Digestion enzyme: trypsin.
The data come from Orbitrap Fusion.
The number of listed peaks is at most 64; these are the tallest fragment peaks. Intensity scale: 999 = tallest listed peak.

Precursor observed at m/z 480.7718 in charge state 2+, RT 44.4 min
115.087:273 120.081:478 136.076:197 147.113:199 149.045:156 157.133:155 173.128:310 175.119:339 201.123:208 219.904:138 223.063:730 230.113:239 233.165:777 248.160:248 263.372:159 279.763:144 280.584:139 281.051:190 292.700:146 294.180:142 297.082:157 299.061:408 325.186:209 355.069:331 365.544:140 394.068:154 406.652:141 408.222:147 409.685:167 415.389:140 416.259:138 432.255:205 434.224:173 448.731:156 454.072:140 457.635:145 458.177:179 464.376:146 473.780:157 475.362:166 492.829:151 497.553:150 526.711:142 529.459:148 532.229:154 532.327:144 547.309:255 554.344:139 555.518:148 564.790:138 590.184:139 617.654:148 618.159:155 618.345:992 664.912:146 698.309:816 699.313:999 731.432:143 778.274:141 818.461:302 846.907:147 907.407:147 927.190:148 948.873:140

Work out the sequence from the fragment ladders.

With m/z 480.7718 and charge 2+, the precursor has a neutral mass of 959.529 Da.

y series (read from the C-terminus; start 19.018, water plus a proton):
y1 147.113: +128.095 = K
y2 248.160: +101.047 = T
y(n) 434.224: +186.064 = possibly W, or A + D, or E + G
y(n) 547.309: +113.085 = L/I
y(n) 618.345: +71.036 = A
y(n) 731.432: +113.087 = L/I
y(n) 818.461: +87.029 = S
Last y ion to whole peptide (MH+): 142.08 = possibly A + A

Putting the steps together: {142.08}SLAL{186.064}TK. This is not a full sequence. Leu and Ile weigh the same, so both are written L.

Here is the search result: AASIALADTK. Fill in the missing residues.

142.08: AA, 142.074 by calculation
186.064: AD, 186.064 by calculation
Total: 959.529 Da calculated, 959.529 Da from the precursor.

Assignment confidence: confident, 99%
Annotation: y6+ = 618.345, y8+ = 818.461, a2+ = 115.087, y5+ = 547.309, y2+ = 248.160, b3+ = 230.113, b4-H2O+ = 325.186, y1+ = 147.113, y4+ = 434.224, y7+ = 731.432